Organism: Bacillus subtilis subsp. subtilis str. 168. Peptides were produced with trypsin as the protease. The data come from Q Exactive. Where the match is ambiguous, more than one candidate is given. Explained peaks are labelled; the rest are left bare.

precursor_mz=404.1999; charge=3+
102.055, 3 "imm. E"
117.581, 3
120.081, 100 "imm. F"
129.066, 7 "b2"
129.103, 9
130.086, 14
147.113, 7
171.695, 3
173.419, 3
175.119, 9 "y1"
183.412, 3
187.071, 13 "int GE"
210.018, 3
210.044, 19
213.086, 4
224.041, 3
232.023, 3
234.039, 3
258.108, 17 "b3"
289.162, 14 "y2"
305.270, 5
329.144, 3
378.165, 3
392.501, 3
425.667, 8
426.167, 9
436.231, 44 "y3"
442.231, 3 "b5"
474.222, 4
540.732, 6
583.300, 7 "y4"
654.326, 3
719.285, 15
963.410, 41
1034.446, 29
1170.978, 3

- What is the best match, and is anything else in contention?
  AGEIADAFFNR
Assignment confidence: firm, 99%
Not ruled out: none

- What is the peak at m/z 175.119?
  It is y1 at m/z 175.119: the last residue (R), charge 1+.

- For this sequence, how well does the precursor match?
  From the calculated m/z, 404.1999, an error of 0.0 ppm follows.

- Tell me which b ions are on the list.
  b2, b3 and b5.